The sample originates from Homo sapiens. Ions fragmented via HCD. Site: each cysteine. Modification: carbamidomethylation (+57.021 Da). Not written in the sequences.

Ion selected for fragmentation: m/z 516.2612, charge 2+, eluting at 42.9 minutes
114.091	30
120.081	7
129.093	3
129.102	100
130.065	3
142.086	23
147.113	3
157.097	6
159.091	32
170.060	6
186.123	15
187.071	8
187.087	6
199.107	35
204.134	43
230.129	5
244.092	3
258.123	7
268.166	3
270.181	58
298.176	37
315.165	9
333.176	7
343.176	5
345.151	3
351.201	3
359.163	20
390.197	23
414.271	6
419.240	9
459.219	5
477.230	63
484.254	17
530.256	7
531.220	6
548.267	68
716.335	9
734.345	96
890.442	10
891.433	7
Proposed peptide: (+42.01)-VGVWASGEGK
Confidence in the match: 0.99
Other contenders: none in contention
PTMs: acetylation on the N-terminus | Mass error: -0.5 ppm | Backbone bonds with an ion: 9 of 9 | From protein: 4-hydroxy-2-oxoglutarate aldolase, mitochondrial (HOGA1, Q86XE5) | Position in protein: 22-31 | Neutral mass: 1030.508 Da
Annotation: 147.113 (y1) | 204.134 (y2) | 333.176 (y3) | 390.197 (y4) | 477.230 (y5) | 548.267 (y6) | 734.345 (y7) | 890.442 (y9) | 142.086 (b1) | 199.107 (b2) | 298.176 (b3) | 484.254 (b4) | 129.102 (y1-H2O) | 186.123 (y2-H2O) | 315.165 (y3-H2O) | 459.219 (y5-H2O) | 530.256 (y6-H2O) | 716.335 (y7-H2O) | 359.163 (y7-NH3(2+)) | 114.091 (a1) | 270.181 (a3) | 157.097 (int(GV)) | 187.071 (int(GE)) | 230.129 (int(WA-CO)) | 244.092 (int(GEG)) | 258.123 (int(WA)) | 343.176 (int(GVW)) | 159.091 (immonium W)